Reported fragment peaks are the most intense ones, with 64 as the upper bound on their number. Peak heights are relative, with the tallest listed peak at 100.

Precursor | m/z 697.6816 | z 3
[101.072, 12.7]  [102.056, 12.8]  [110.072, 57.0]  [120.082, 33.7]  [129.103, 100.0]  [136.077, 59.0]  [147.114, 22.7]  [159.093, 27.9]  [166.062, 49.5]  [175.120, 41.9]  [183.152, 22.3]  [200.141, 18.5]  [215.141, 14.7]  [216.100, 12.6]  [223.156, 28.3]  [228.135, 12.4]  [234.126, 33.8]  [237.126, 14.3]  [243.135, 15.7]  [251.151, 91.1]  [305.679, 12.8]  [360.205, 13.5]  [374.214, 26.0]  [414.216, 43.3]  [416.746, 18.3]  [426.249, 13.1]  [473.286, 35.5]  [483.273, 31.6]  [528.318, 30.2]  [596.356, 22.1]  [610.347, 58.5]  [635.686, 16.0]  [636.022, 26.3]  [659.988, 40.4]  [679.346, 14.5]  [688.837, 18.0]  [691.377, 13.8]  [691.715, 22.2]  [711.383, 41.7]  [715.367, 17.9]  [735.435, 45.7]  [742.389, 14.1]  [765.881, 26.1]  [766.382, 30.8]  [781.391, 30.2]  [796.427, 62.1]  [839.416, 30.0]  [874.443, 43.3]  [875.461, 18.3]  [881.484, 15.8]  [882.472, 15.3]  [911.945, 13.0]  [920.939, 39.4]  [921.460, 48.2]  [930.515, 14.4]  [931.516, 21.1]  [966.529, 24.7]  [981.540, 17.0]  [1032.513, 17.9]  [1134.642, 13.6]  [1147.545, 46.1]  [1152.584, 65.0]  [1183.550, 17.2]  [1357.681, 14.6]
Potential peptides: {"IHYFTNYGEGIWHVAQR": 0.99}
Bond coverage: 11 of 16
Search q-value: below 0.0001
Protein's organism: Acididesulfobacillus acetoxydans
Assigned peaks: [(101.072, "immonium Q"), (102.056, "immonium E"), (110.072, "immonium H"), (120.082, "immonium F"), (136.077, "immonium Y"), (159.093, "immonium W"), (175.120, "y1+"), (216.100, "internal TN"), (223.156, "a2+"), (251.151, "b2+"), (305.679, "y5++"), (374.214, "y3+"), (414.216, "b3+"), (473.286, "y4+"), (610.347, "y5+"), (659.988, "y16+++"), (765.881, "y13++"), (766.382, "y13++ iso1"), (796.427, "y6+"), (839.416, "y14++"), (911.945, "y15-H2O++"), (920.939, "y15++"), (966.529, "y8+"), (1152.584, "y10+")]
Apparently also in the isolation window: KVHAWIPIDGTYDLGPGPR (3+), giving y4+ 426.249, y5+ 483.273, y6+ 596.356, y7+ 711.383, b6+ 735.435, y8+ 874.443, y10+ 1032.513, y11+ 1147.545, y13+ 1357.681

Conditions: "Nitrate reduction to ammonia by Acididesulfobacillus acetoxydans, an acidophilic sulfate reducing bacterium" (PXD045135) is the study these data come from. Organism: Acididesulfobacillus acetoxydans. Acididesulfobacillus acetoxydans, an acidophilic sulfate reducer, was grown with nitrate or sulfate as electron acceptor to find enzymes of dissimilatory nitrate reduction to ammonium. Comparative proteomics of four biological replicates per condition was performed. Recorded for this sample: strain: DSM 29876; material: cells; medium: anoxic basal medium with glycerol and yeast extract; time: mid-exponential phase; treatment: nitrate as electron acceptor (20 mM nitrate). The enzyme used for digestion was trypsin. Data were collected with HCD fragmentation on Orbitrap Exploris 480.